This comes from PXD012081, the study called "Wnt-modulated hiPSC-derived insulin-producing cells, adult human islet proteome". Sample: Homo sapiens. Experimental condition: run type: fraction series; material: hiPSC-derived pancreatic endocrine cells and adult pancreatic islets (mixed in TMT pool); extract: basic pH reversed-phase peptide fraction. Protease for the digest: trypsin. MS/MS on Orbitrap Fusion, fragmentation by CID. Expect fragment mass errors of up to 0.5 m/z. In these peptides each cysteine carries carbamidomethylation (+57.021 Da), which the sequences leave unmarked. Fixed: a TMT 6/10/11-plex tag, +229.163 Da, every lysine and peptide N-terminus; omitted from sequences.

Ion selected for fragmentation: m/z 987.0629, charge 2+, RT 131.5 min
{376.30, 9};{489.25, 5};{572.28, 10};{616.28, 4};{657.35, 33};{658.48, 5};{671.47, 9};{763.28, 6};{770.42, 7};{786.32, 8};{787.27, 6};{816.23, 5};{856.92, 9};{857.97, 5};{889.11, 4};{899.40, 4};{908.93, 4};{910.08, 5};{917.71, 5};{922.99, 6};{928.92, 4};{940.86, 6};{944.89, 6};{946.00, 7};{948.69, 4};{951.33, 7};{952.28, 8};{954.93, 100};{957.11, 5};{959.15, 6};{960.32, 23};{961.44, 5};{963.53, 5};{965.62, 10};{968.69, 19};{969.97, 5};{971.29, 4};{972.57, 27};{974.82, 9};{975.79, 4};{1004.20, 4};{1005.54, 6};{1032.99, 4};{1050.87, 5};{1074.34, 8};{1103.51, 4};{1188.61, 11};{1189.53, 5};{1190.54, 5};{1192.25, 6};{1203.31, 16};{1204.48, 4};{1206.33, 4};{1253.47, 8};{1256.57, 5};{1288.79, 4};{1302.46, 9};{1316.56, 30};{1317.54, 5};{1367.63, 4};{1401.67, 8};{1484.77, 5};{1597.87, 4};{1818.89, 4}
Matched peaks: y1 (376.30), y2 (489.25), b3 (572.28), y4 (657.35), y4 isotope (658.48), b4 (671.47), y5 (770.42), y6 (899.40), b7 (1074.34), y8 (1188.61), y8 isotope (1189.53), b8 (1203.31), b8 isotope (1204.48), y9 (1302.46), b9 (1316.56), b9 isotope (1317.54), y10 (1401.67), b11 (1484.77), b12 (1597.87)
Sequence: TLQVNCEEIPALK 99%
PTMs: only the fixed ones
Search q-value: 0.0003
Order not shown by the fragments: T1-Q3, C6-E7, P10-A11